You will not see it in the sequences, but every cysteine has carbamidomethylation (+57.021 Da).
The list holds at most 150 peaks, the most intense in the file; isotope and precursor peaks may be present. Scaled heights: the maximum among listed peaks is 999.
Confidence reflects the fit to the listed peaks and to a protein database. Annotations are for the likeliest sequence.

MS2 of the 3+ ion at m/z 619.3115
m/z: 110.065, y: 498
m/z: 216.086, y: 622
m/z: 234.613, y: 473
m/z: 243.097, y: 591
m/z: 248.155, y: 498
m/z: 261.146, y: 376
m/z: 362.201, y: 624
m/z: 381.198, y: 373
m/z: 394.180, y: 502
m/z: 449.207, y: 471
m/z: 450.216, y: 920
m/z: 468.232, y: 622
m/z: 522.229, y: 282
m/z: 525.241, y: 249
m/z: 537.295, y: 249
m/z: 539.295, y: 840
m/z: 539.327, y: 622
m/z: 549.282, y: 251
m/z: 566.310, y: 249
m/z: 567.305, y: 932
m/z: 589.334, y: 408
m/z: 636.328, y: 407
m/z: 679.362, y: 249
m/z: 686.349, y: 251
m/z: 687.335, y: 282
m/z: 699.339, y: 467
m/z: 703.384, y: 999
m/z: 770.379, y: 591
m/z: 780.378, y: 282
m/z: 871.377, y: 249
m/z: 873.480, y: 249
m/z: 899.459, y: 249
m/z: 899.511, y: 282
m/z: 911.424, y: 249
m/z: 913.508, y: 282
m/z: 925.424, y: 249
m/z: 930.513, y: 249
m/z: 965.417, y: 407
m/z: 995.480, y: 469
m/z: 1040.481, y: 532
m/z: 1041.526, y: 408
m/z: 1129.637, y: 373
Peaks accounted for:
mz,ion
362.20,y3 +NTK
589.33,y6 +GAV
703.38,y7 +N
873.48,y9 +GI
930.51,y10 +G
381.20,b3 +RSH
468.23,b4 +S
567.31,b5 +V
1040.48,b10
686.35,y7-NH3
1041.53,y11-NH3
636.33,y13-H2O++
450.22,b4-H2O
549.28,b5-H2O
Candidates, best first: {"RSHSVCAQGGINGAVNTK": 0.99}
Modified residues: only the fixed ones | Share of listed intensity explained: 39% | Bonds covered: 9 of 17 | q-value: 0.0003 | Neutral mass: 1854.913 Da | Residues whose order the peaks leave open: R1-H3, C6-Q8, G13-V15, N16-K18

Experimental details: The sample was obtained from Bacillus subtilis. The enzyme used for digestion was trypsin. The experiment used TripleTOF 5600 as its mass spectrometer.